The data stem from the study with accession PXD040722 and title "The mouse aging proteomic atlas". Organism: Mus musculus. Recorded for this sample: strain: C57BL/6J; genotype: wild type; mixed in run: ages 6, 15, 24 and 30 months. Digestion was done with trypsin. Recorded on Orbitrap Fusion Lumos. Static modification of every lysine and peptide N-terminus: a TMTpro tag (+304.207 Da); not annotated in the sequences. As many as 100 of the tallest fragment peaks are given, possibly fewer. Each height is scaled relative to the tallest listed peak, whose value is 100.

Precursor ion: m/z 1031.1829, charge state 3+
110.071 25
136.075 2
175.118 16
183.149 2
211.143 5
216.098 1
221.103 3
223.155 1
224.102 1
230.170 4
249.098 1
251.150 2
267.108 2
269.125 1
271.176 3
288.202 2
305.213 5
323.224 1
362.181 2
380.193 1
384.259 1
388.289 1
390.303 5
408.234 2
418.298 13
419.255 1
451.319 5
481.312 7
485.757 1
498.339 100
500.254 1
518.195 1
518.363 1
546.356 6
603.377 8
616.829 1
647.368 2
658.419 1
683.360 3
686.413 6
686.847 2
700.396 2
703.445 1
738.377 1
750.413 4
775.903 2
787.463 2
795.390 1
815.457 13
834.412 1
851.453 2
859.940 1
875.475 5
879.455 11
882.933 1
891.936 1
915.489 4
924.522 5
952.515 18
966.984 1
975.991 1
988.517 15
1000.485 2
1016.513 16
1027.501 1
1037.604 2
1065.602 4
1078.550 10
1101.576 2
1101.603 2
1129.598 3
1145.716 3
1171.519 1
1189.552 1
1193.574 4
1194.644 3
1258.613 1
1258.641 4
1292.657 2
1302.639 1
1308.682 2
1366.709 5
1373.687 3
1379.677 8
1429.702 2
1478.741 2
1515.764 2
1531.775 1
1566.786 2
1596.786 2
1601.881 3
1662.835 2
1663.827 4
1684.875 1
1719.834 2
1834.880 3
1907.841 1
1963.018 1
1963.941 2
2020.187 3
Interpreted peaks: imm H = 110.07, imm Y = 136.08, y1 = 175.12, PL-28 internal = 183.15, PL internal = 211.14, NT internal = 216.10, HL-28 internal = 223.16, EH-18 internal = 249.10, HL internal = 251.15, EH internal = 267.11, NGP internal = 269.13, y2-17 = 271.18, y2 = 288.20, whole tag = 305.21, EHL-18 internal = 362.18, EHL internal = 380.19, y3-17 = 384.26, a1 = 390.30, b1 = 418.30, y4-17 = 481.31, y4 = 498.34, a2 = 518.36, b2 = 546.36, b3 = 603.38, b4-64 = 686.41, b9^2+ = 686.85, y6 = 700.40, b4 = 750.41, b5-64 = 815.46, b5 = 879.46, b14-17^2+ = 891.94, y8 = 915.49, b6-64 = 952.52, a6 = 988.52, b6 = 1016.51, b7-64 = 1065.60, y9 = 1078.55, a7 = 1101.60, b7 = 1129.60, y10 = 1193.57, b8-64 = 1194.64, b8 = 1258.64, b9-64 = 1308.68, y12 = 1379.68, b10 = 1429.70, y13 = 1478.74, y15 = 1662.84
Interpretation: IQGM(ox)EHLENGPSVSVDYNTSDPLIR (confident)
Modifications: oxidation on M4; Monoisotopic mass: 3090.5253 Da; Precursor mass error: +0.5 ppm; Bonds covered: 19 of 24; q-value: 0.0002; Protein match: Tensin-1 (Tns1, E9Q0S6); Residues the ladder does not order: P11-S12, S14-V15, N18-T19, S20-D21, P22-L23